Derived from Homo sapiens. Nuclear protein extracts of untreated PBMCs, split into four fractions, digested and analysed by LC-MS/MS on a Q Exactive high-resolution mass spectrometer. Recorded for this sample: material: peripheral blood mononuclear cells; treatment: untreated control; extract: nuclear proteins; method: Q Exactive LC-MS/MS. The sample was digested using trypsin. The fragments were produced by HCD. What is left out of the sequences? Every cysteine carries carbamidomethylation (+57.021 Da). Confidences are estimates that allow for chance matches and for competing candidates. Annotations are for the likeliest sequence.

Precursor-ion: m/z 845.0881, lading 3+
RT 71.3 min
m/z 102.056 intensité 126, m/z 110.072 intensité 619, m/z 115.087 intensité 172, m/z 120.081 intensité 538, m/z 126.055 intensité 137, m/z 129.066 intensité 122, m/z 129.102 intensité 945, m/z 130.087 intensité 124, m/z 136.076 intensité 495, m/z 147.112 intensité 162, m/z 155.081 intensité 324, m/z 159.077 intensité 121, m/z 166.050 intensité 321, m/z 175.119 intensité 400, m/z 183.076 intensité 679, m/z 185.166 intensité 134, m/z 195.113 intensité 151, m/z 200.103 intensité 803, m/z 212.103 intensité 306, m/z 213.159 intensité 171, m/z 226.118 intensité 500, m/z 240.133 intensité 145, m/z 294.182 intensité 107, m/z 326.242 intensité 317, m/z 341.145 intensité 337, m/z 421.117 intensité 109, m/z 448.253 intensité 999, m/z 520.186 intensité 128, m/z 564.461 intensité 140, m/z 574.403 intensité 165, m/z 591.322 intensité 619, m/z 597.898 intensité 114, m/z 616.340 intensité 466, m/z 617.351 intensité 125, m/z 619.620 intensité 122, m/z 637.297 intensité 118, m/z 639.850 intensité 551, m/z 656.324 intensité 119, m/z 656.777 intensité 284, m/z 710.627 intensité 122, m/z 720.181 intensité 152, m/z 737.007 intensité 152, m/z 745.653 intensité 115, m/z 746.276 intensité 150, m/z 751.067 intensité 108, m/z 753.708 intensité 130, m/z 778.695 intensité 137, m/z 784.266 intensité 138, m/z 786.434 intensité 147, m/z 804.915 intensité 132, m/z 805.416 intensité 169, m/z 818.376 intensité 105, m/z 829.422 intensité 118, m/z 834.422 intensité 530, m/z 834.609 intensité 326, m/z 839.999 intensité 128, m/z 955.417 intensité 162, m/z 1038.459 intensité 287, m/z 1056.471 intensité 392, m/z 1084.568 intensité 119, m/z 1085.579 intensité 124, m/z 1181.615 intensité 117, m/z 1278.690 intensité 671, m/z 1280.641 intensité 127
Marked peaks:
110.072: Imm-H
120.081: Imm-F
129.102: y1-H2O
130.087: y1-NH3
147.112: y1
183.076: b2-NH3
200.103: b2
226.118: int(APG)
294.182: y2
341.145: int(PQD)
448.253: y4
591.322: y12++
616.340: y6
639.850: y13++
1084.568: y11
1085.579: y11 isotope
1181.615: y12
1278.690: y13
Peptide: AQPQDSATFAHTPPPAQATPAPGFK (90%)
Modified residues: none; Monoisotopic mass: 2532.2397 Da; Explained intensity: 49%; Backbone bonds with an ion: 8 of 24; Taxon: Homo sapiens; Neutral mass: 2532.242 Da; Residues whose order the peaks leave open: A1-Q2, P3-T12, P15-T19, P20-A21, P22-G23